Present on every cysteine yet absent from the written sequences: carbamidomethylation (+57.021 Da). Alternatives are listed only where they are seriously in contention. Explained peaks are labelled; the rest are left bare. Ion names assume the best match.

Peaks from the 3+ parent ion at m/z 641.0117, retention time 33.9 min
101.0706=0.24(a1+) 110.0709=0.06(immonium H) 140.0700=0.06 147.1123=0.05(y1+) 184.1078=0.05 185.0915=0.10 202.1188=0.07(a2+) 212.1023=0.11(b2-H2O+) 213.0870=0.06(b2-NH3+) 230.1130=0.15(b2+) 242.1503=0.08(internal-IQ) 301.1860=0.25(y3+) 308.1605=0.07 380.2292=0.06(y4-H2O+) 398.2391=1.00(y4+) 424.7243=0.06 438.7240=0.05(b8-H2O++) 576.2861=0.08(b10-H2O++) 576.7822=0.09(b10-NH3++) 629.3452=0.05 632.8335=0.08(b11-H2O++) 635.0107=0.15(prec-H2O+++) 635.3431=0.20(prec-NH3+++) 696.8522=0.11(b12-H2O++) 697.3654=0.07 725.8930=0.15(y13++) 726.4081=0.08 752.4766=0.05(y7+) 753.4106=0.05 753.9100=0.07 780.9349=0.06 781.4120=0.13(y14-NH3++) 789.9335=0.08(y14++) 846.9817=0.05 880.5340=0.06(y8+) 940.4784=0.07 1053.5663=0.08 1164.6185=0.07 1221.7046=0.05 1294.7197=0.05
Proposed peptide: QTIQTQGHFQLQLPPGK (99%)
Error: -4.4 ppm | Share of listed intensity explained: 76% | Source protein: Thyroglobulin (TG, P01266) | Taxon: Homo sapiens | Order not fixed by the main ion series: Q1-T2, T5-F9, L11-L13, P15-G16

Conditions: The sample derives from Homo sapiens. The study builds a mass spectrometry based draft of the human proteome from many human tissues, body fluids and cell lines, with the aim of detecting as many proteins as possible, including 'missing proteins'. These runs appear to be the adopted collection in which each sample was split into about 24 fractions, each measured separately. For these spectra the fragmentation method was HCD.